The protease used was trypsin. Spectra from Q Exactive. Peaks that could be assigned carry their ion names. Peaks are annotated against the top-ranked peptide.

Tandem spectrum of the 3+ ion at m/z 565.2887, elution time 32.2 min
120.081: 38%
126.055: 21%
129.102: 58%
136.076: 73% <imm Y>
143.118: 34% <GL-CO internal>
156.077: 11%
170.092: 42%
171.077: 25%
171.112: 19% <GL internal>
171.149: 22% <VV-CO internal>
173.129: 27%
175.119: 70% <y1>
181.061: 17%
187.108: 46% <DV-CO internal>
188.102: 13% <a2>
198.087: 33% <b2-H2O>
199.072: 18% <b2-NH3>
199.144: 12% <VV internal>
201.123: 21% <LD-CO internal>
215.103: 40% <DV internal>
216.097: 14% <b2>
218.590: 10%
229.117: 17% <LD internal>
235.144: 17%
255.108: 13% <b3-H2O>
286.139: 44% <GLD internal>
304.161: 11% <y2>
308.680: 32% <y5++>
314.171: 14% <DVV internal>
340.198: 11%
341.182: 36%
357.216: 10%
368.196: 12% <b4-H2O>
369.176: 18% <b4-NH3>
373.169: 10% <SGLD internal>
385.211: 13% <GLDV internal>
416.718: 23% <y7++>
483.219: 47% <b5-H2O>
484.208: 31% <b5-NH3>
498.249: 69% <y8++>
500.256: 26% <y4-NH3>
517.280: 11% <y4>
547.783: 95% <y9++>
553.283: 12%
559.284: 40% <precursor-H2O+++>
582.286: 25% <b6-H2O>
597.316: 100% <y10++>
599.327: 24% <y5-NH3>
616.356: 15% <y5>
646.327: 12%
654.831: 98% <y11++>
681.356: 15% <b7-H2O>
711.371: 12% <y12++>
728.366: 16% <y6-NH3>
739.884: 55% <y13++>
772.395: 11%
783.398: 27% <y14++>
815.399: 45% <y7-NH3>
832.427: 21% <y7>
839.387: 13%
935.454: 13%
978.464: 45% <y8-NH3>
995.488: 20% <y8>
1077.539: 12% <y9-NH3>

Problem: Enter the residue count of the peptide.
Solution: Residue count: 15.

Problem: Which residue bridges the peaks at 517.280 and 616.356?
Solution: The observed gap, 99.076, agrees with the residue mass of valine (V), 99.068.

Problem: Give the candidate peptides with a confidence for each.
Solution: QSGLDVVYSEVGRER (confidence 0.99)

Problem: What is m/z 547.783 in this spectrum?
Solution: m/z 547.783: y9++, the last 9 residues (VYSEVGRER), charge 2+.

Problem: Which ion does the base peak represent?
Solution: The peak at m/z 597.316 is y10++: the last 10 residues (VVYSEVGRER), charge 2+.